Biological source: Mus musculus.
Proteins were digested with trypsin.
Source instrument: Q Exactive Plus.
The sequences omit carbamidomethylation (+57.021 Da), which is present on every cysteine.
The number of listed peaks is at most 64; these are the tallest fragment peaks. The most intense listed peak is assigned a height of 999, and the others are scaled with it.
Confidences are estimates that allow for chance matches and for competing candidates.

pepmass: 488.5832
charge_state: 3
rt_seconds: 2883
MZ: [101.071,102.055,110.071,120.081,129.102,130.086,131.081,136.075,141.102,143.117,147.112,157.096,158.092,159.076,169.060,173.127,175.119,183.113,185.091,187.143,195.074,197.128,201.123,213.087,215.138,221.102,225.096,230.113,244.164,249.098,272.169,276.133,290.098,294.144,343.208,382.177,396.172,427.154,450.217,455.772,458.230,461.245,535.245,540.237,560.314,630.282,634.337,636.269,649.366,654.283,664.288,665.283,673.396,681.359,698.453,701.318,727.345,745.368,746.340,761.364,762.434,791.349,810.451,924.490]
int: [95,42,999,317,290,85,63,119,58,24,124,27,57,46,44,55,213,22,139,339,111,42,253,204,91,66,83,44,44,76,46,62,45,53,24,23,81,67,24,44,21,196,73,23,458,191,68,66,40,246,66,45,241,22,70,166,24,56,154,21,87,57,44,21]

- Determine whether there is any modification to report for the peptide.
  None.

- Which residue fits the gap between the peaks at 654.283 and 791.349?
  A gap of 137.066 fits histidine (H), residue mass 137.059.

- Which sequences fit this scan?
  HSSDINHLVTQGR 99%

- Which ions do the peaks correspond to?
  y1+ +R at 175.119, y4+ +TQG at 461.245, y5+ +V at 560.314, y6+ +L at 673.396, y7+ +H at 810.451, y8+ +N at 924.490, b2+ +HS at 225.096, b4+ +SD at 427.154, b5+ +I at 540.237, b6+ +N at 654.283, b7+ +H at 791.349, b7++ at 396.172, y1-NH3+ at 158.092, b6-H2O+ at 636.269, int(VT-CO) at 173.127, int(VT-H2O) at 183.113, int(VT) at 201.123, int(TQ) at 230.113, int(SSD) at 290.098, Imm-Q at 101.071, Imm-H at 110.071

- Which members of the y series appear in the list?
  y1, y4, y5, y6, y7 and y8.